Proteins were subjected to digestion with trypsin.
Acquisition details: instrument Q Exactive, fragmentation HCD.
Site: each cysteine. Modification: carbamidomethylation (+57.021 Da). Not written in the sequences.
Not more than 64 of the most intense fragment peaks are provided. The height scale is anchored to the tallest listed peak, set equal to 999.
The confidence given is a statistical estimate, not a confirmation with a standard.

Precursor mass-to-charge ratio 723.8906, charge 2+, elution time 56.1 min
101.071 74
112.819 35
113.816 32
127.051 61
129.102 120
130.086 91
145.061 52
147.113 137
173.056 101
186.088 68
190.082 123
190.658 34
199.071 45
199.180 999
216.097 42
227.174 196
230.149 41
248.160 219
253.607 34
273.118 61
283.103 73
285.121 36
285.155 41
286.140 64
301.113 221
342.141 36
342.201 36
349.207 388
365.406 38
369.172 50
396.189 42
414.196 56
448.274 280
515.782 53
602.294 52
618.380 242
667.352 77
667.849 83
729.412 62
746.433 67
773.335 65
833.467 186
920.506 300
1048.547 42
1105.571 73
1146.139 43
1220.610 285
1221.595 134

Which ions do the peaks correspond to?
147.113 -> y1 +K; 248.160 -> y2 +T; 349.207 -> y3 +T; 448.274 -> y4 +V; 618.380 -> y6 +GI; 746.433 -> y7 +Q; 833.467 -> y8 +S; 920.506 -> y9 +S; 1048.547 -> y10 +Q; 1105.571 -> y11 +G; 1220.610 -> y12 +N(+0.98); 667.352 -> y13^2 +L; 227.174 -> b2 +LL; 342.201 -> b3 +N(+0.98); 129.102 -> y1-H2O; 130.086 -> y1-NH3; 230.149 -> y2-H2O; 729.412 -> y7-NH3; 515.782 -> y10-H2O^2; 602.294 -> y12-NH3^2; 199.180 -> a2; 145.061 -> N(+0.98)G-CO internal; 173.056 -> N(+0.98)G internal; 186.088 -> GQ internal; 216.097 -> QS internal; 273.118 -> GQS internal; 286.140 -> LN(+0.98)G internal; 301.113 -> N(+0.98)GQ internal; 414.196 -> LN(+0.98)GQ internal; 101.071 -> imm(Q); 667.849 -> y13^2 13C

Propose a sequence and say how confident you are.
LLN(+0.98)GQSSQGIVTTK [99%]

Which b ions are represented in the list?
b2 and b3.

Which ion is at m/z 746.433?
Ion: y7. m/z: 746.433. Corresponds to the last 7 residues (QGIVTTK), charge 1+.